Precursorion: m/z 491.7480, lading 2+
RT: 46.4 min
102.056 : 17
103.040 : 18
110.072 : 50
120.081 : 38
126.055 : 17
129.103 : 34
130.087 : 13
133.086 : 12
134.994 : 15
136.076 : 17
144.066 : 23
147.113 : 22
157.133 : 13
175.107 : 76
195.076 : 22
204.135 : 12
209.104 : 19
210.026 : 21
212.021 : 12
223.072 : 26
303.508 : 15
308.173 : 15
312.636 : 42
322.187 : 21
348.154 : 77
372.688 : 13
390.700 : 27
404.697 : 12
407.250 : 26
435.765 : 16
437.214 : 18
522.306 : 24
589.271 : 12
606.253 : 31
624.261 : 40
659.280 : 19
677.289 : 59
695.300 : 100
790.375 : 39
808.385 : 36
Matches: no reliable match

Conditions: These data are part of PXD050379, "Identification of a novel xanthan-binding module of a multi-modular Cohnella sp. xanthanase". Biological source: Cohnella sp. Conditions of this sample: strain: 56 VKM B-36720; genome: JAZDQE000000000; material: culture supernatant (secretome); extract: in-gel tryptic digest. The sample was digested using trypsin. Tandem mass spectra were obtained on Q Exactive HF by means of HCD fragmentation.